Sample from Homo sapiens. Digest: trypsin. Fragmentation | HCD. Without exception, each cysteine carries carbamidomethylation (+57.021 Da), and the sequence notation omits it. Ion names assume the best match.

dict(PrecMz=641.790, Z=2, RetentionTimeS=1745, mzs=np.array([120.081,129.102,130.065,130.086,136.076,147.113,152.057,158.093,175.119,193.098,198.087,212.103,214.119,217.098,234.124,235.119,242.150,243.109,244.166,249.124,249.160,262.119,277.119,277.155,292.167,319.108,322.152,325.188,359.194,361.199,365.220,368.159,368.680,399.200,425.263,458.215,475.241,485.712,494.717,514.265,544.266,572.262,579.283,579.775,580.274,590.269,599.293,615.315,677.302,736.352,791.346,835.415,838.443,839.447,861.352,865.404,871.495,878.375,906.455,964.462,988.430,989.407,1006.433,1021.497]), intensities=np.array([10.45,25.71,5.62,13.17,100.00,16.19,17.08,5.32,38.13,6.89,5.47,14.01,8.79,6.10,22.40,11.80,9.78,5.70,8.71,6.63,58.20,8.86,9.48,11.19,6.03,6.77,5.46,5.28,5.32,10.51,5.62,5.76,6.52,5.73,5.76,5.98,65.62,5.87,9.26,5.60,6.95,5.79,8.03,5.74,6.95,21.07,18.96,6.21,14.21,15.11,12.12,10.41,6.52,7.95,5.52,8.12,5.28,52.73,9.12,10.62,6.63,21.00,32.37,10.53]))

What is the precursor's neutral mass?
The m/z less the proton mass (1.00728), all multiplied by 2, is 1281.565 Da.

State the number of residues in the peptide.
10 residues.

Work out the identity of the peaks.
y1 +R at 175.12; y2 +W at 361.20; y3 +N at 475.24; y4 +N(+0.98) at 590.27; y5 +S at 677.30; y6 +N at 791.35; y7 +S at 878.38; y8 +Q at 1006.43; b2 +YL at 277.16; y1-NH3 at 158.09; y3-NH3 at 458.22; y4-H2O at 572.26; y7-NH3 at 861.35; y8-H2O at 988.43; y8-NH3 at 989.41; y8-H2O++ at 494.72; a2 at 249.16; internal LQ at 242.15; Y immonium at 136.08

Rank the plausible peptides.
YLQSNSN(+0.98)NWR
Estimated probability: 90%

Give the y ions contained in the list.
y1, y2, y3, y4, y5, y6, y7 and y8.

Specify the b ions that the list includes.
b2.